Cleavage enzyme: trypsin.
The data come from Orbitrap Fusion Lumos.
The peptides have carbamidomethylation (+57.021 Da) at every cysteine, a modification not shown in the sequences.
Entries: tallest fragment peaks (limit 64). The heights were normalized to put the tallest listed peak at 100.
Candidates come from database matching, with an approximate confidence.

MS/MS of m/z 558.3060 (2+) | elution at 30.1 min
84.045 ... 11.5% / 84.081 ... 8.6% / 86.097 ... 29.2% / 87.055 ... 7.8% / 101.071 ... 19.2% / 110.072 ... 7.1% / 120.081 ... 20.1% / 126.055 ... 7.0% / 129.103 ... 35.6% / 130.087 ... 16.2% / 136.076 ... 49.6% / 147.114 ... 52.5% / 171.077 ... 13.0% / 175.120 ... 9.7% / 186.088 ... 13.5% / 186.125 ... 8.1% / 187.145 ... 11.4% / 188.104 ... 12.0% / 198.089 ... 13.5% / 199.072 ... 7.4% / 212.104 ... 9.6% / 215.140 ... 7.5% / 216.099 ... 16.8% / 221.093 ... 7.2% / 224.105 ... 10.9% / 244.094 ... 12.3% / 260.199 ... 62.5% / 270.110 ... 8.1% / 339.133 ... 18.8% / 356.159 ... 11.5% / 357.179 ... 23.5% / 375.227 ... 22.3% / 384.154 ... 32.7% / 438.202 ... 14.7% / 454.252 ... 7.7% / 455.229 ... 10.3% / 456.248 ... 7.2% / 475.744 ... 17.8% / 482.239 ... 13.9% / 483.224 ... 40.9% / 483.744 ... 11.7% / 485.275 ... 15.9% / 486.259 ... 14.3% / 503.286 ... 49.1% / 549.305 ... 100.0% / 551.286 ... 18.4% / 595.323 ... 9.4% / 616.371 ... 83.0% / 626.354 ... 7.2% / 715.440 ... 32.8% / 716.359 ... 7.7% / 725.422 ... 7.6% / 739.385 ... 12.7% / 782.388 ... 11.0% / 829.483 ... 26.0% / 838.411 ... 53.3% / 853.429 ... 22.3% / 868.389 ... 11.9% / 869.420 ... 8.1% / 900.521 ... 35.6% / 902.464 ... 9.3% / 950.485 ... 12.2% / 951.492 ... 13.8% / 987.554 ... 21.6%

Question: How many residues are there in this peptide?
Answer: Peptide length = 10 residues.

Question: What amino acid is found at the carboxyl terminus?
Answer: That is lysine (K).

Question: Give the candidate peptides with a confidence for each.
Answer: QSANVIQDIK
Certainty: 0.99
Other contenders: none found

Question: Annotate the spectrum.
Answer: 549.31 -> parent-H2O^2; 616.37 -> y5; 260.20 -> y2; 838.41 -> b8-H2O; 147.11 -> y1; 503.29 -> y4; 483.22 -> b5-NH3; 129.10 -> y1-H2O; 900.52 -> y8; 715.44 -> y6; 384.15 -> b4-NH3; 86.10 -> L/I immonium; 829.48 -> y7; 357.18 -> int(IQD); 375.23 -> y3; 987.55 -> y9; 101.07 -> a1; 216.10 -> b2; 130.09 -> y1-NH3; 485.28 -> y4-H2O; 486.26 -> y4-NH3; 482.24 -> b5-H2O; 951.49 -> b9-H2O; 198.09 -> b2-H2O; 186.09 -> int(AN); 244.09 -> int(QD); 188.10 -> a2; 84.05 -> Q-NH3 immonium; 595.32 -> b6-H2O; 84.08 -> K-NH3 immonium; 270.11 -> b3-NH3; 87.06 -> N immonium; 199.07 -> b2-NH3; 456.25 -> int(VIQD)